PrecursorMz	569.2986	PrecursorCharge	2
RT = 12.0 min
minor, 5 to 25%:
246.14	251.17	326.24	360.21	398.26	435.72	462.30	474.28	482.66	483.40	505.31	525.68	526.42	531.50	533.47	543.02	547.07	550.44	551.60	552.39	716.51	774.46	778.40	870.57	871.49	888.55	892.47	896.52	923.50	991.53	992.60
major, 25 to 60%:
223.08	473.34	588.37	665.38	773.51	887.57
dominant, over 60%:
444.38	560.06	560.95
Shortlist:
* SYNGKDINVK	99%
Modified residues: none
Formula: C49H80N14O17
Bond coverage: 8 of 9
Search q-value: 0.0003
Protein match: Large ribosomal subunit protein bL32 (rpmF, O34687)
Protein's organism: Bacillus subtilis
Neutral mass: 1136.583 Da
Termini: one end was not made by the enzyme
Order not fixed by the main ion series: S1-Y2
Annotation:
223.08,a2
246.14,y2
251.17,b2
360.21,y3
444.38,y8++
473.34,y4
474.28,y4 isotope
533.47,b5-NH3
550.44,b5
560.06,precursor-H2O++
588.37,y5
665.38,b6
716.51,y6
773.51,y7
774.46,y7 isotope
778.40,b7
870.57,y8-NH3
871.49,y8-NH3 isotope
887.57,y8
888.55,y8 isotope
892.47,b8
991.53,b9
992.60,b9 isotope

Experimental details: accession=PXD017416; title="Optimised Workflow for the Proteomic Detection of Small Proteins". The sample was taken from Bacillus subtilis subsp. subtilis str. 168. Enzymatic digestion was performed using trypsin. The fragmentation method was CID. The fragment scans are low resolution (about ±0.5 m/z).